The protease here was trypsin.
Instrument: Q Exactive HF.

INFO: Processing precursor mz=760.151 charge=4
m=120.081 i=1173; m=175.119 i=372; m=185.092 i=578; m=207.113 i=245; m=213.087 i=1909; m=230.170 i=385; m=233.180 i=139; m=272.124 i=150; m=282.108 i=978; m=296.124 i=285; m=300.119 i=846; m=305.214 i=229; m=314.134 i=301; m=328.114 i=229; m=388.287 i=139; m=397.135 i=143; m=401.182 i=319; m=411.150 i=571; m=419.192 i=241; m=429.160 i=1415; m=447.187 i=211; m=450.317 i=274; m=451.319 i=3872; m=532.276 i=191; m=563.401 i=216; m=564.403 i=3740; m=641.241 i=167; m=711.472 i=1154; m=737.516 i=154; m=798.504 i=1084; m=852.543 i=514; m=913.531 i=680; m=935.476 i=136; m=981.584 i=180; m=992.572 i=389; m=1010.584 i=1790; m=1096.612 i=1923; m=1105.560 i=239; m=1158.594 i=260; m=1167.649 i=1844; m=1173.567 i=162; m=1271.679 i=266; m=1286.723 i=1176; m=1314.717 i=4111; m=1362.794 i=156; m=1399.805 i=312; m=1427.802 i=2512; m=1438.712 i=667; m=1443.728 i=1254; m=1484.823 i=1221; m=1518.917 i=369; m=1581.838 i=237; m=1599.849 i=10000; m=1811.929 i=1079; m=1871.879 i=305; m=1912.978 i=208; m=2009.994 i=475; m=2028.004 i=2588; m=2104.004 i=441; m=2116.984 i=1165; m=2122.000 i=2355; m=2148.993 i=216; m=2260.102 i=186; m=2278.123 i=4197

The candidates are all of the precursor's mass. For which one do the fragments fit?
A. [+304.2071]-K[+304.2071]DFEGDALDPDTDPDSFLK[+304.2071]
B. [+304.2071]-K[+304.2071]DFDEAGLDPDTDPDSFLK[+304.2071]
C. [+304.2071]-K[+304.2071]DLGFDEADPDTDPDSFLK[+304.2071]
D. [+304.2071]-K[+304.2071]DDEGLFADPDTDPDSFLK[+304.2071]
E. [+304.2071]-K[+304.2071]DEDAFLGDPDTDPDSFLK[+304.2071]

Option E. Counting the matched b and y ions gives 14 for A, 15 for B, 14 for C, 15 for D and 18 for E.

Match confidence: very strong, 99%
Identified fragments:
mz,ion
1599.849,b9
1314.717,b6
451.319,y1
564.403,y2
2028.004,b13
1427.802,b7
1096.612,b4
213.087,DP internal
1167.649,b5
1010.584,y6
429.160,DPDT internal
1484.823,b8
1286.723,a6
120.081,imm. F
711.472,y3
798.504,y4
1811.929,b11
282.108,PDS-H2O internal
300.119,PDS internal
913.531,y5
185.092,DP-CO internal
852.543,b2
2009.994,b13-H2O
992.572,y6-H2O
1399.805,a7
314.134,PDT internal
296.124,PDT-H2O internal
1581.838,b9-H2O
328.114,DPD internal
305.214,whole tag
447.187,PDSF internal
1912.978,b12
981.584,b3
641.241,PDTDPD internal
737.516,b1